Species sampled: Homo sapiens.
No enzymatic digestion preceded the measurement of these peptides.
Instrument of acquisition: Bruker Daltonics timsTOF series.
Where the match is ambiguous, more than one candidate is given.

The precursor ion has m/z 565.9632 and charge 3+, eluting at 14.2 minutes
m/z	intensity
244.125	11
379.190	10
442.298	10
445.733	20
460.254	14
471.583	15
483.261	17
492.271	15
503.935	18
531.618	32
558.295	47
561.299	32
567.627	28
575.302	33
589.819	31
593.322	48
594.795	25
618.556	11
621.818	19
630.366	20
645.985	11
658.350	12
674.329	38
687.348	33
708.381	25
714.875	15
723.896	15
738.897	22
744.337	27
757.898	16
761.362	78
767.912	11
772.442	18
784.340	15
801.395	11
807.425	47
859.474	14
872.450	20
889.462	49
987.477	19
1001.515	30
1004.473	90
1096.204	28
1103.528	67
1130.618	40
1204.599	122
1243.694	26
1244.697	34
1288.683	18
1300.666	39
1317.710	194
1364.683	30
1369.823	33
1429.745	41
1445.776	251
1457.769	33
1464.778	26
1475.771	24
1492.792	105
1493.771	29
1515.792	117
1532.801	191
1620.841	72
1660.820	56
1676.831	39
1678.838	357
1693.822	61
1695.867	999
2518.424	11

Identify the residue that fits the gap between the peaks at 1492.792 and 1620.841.
That is a gap of 128.049, so it matches glutamine (Q) (residue mass 128.059).

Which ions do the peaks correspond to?
674.329 -> y5, 761.362 -> y6, 889.462 -> y7, 1004.473 -> y8, 1103.528 -> y9, 1204.599 -> y10, 1317.710 -> y11, 1445.776 -> y12, 1532.801 -> y13, 379.190 -> b3, 492.271 -> b4, 593.322 -> b5, 807.425 -> b7, 589.819 -> b10++, 1364.683 -> b11, 1492.792 -> b12, 1620.841 -> b13, 744.337 -> y6-NH3, 872.450 -> y7-NH3, 987.477 -> y8-NH3, 1300.666 -> y11-NH3, 714.875 -> y12-NH3++, 1515.792 -> y13-NH3, 757.898 -> y13-H2O++, 575.302 -> b5-H2O, 1475.771 -> b12-NH3, 1464.778 -> a12, 1695.867 -> precursor, 244.125 -> int DK, 442.298 -> int KLTV, 1493.771 -> b12 13C

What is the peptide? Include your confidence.
YSKLTVDKSRWQQG
Posterior probability: 99%
Competing matches: nothing close

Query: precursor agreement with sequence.
Compared with the calculated m/z (565.9653), the error amounts to -3.7 ppm.

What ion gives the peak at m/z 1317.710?
Peak m/z 1317.710 -> y11: the last 11 residues (LTVDKSRWQQG), charge 1+.

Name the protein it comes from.
Immunoglobulin gamma-1 heavy chain (P0DOX5), residues 409 to 422 (not unique: other genes encoding it, 3).